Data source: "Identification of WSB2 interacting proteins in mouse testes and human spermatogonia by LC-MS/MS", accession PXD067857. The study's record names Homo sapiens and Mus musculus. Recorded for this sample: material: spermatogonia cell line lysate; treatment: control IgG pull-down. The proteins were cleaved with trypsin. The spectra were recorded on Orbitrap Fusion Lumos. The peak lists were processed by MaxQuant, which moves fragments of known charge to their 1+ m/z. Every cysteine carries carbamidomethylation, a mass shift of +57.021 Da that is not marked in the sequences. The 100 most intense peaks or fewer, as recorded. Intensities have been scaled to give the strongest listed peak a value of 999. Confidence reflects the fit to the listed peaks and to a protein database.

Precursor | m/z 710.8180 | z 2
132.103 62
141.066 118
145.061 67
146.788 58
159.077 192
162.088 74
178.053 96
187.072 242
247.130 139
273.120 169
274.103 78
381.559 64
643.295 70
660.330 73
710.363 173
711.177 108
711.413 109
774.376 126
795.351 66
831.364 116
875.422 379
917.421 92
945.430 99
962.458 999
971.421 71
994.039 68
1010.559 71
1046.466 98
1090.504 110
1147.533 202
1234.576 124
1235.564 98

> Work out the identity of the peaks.
132.103 -> y1+ +L; 247.130 -> y2+ +D; 660.330 -> y5+ +REQ; 774.376 -> y6+ +N; 875.422 -> y7+ +T; 962.458 -> y8+ +S; 1090.504 -> y9+ +Q; 1147.533 -> y10+ +G; 1234.576 -> y11+ +S; 187.072 -> b2+ +GE; 274.103 -> b3+ +S; 917.421 -> b9+; 1046.466 -> b10+ +E; 643.295 -> y5-NH3+; 945.430 -> y8-NH3+; 159.077 -> a2+; 145.061 -> int SG; 273.120 -> int SGQ

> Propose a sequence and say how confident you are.
1) GESGQSTNREQDL: 99%

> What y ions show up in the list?
y1, y2, y5, y6, y7, y8, y9, y10 and y11.

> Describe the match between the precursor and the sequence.
Calc. m/z 710.8186, error -0.8 ppm.

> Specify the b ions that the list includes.
b2, b3, b9 and b10.

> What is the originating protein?
Semenogelin-1 (SEMG1, P04279, Homo sapiens), residues 405 to 417.